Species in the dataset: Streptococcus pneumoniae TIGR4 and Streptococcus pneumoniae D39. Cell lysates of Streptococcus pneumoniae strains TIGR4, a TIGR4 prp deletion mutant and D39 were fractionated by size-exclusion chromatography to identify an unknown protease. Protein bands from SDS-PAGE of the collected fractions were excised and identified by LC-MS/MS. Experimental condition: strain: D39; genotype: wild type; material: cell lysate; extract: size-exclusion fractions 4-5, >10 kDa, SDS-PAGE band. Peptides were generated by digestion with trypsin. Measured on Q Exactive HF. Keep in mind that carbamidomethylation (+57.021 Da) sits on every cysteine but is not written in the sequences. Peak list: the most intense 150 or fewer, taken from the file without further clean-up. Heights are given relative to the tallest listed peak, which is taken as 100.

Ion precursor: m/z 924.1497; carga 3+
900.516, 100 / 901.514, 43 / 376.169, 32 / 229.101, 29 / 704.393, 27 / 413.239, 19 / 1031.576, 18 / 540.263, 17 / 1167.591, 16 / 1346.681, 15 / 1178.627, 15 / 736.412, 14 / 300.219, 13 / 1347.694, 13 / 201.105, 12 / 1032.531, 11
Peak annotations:
y7 704.393
y9 900.516
y11 1178.627
b4 413.239
internal PM-CO 201.105
internal PM 229.101
internal PMF 376.169
y9 iso1 901.514
Sequence: LGEIITPHGTFPTPMFMPVGTQATVK (about even)
Neutral mass: 2769.427 Da